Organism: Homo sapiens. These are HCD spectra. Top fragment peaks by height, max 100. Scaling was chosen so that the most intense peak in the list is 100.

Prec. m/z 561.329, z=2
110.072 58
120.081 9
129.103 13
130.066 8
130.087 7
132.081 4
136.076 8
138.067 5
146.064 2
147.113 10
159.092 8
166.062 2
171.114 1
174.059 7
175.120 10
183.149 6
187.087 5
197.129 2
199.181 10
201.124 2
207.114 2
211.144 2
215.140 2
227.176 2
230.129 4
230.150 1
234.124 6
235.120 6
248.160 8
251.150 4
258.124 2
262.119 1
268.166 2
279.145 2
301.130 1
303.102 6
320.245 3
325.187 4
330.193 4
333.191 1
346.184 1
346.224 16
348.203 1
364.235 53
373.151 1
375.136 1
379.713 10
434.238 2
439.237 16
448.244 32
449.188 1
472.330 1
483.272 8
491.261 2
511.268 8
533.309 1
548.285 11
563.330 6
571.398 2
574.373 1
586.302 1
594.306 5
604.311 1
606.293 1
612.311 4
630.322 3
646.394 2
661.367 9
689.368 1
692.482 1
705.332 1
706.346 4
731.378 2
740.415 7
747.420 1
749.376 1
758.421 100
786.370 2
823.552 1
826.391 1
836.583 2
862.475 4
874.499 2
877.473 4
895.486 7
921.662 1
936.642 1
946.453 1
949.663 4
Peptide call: LLHPLGGWTK - very strong, 99%
Monoisotopic mass: 1120.6393 Da
Intensity explained: 72%
Bonds covered: 8 of 9
Observed mass: 1120.643 Da
Order taken from the database: none
Peak identities:
| m/z | ion |
|---|---|
| 110.072 | imm. H |
| 129.103 | y_1-H2O+ |
| 130.087 | y_1-NH3+ |
| 147.113 | y_1+ |
| 159.092 | imm. W |
| 171.114 | int. LG |
| 183.149 | int. PL-CO |
| 199.181 | a_2+ |
| 211.144 | int. PL |
| 227.176 | b_2+ |
| 230.150 | y_2-H2O+ |
| 235.120 | int. HP |
| 248.160 | y_2+ |
| 251.150 | int. LH |
| 268.166 | int. PLG |
| 301.130 | int. GGW |
| 325.187 | int. PLGG |
| 346.224 | b_3-H2O+ |
| 348.203 | int. LHP |
| 364.235 | b_3+ |
| 379.713 | y_7++ |
| 434.238 | y_3+ |
| 439.237 | y_8-H2O++ |
| 448.244 | y_8++ |
| 491.261 | y_4+ |
| 511.268 | int. PLGGW |
| 548.285 | y_5+ |
| 574.373 | b_5+ |
| 661.367 | y_6+ |
| 740.415 | y_7-H2O+ |
| 758.421 | y_7+ |
| 874.499 | b_8+ |
| 877.473 | y_8-H2O+ |
| 895.486 | y_8+ |